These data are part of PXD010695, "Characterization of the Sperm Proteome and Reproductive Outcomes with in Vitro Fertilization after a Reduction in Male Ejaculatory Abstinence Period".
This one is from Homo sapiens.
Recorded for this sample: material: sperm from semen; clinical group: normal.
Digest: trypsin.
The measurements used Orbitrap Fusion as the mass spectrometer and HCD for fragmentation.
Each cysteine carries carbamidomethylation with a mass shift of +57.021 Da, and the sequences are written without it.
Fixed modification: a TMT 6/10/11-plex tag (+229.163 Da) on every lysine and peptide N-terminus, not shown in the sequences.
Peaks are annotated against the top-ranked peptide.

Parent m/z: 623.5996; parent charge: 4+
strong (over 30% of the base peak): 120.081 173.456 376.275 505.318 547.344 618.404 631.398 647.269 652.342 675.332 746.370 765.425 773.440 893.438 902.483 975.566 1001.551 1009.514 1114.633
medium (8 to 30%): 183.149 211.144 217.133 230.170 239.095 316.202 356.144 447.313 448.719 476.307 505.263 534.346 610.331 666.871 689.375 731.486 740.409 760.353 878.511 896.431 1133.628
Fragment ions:
* 120.08 = imm. F
* 183.15 = LP-CO internal
* 211.14 = LP internal
* 230.17 = intact tag
* 356.14 = PEE internal
* 376.28 = y1
* 476.31 = b2
* 505.32 = y2
* 547.34 = b3
* 618.40 = y3
* 647.27 = PFTEGD internal
* 689.38 = y10 2+
* 731.49 = y4
* 773.44 = b5
* 902.48 = b6
* 1001.55 = b7
* 1114.63 = b8
* 1133.63 = y8
Possible sequences:
1. FVAPEEVLPFTEGDILEK 99%
Formula: C111[13C]8H185N21[15N]2O34
Precursor mass error: +1.2 ppm
Intensity explained: 53%
Cleavages seen: 11 of 17
Source protein: Translation initiation factor eIF2B subunit beta (EIF2B2, P49770)
Protein positions: 288-305
Protein's organism: Homo sapiens
Neutral mass: 2490.369 Da